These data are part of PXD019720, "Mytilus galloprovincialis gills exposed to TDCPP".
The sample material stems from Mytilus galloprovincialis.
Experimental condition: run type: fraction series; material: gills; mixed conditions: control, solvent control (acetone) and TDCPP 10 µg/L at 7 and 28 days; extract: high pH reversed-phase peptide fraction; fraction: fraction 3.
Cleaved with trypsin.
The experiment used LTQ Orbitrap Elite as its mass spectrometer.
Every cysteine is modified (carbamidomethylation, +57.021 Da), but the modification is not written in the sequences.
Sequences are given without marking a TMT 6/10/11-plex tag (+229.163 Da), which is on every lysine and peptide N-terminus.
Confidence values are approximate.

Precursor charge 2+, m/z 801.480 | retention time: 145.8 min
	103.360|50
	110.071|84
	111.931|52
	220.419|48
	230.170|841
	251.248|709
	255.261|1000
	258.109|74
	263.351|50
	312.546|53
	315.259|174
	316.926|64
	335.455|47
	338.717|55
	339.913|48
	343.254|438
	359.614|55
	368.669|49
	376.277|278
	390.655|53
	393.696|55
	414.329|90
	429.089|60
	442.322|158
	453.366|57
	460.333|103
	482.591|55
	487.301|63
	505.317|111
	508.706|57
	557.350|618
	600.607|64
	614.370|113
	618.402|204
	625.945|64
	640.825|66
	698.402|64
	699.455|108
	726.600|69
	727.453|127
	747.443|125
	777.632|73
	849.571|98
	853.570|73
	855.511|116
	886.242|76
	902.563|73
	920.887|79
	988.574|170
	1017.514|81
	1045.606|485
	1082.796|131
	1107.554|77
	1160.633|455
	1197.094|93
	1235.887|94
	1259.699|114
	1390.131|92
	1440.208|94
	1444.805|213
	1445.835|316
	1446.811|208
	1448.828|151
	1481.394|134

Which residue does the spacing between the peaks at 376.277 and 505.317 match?
A residue mass of 129.043, that of glutamate (E), matches the observed gap of 129.040.

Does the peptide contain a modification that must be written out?
Yes, it is modified: deamidation on N3.

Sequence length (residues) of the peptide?
10 residues long.

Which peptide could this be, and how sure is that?
LVN(deam)GIQELEK
Match confidence: firm, 99%

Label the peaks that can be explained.
intact tag 230.170, b3 557.350, y7 1045.606, y8 1160.633, b1 343.254, y1 376.277, y3 618.402, a1 315.259, b2 442.322, b5 727.453, y4 747.443, b6 855.511, y9 1259.699, b4 614.370, y2 505.317, a5 699.455, a2 414.329

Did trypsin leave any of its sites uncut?
It has none.

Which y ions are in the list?
y1, y2, y3, y4, y7, y8 and y9.